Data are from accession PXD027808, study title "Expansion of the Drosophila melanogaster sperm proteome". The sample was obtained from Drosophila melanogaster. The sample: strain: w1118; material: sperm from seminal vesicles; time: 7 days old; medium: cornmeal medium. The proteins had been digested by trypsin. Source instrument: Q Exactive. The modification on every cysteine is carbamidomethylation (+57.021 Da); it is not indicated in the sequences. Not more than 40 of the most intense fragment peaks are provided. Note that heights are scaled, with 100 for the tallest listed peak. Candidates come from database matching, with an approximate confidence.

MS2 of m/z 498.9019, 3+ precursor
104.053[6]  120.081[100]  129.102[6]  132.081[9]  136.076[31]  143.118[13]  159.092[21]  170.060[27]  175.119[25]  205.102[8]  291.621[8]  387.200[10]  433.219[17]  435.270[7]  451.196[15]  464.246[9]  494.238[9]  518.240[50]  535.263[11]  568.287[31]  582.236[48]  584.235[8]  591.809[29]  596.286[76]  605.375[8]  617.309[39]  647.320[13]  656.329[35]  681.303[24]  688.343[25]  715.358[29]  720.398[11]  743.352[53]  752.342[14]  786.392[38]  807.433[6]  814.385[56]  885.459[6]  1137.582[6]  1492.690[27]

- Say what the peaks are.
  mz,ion
175.119,y1
451.196,y3
582.236,y4
291.621,y4++
681.303,y5
752.342,y6
433.219,b3
596.286,b4
743.352,b5
814.385,b6
387.200,y3-CH4SO
518.240,y4-CH4SO
617.309,y5-CH4SO
688.343,y6-CH4SO
568.287,a4
715.358,a5
786.392,a6
104.053,M immonium
120.081,F immonium
136.076,Y immonium

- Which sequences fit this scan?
  * REFYFAVMM[Oxidation]ER 98%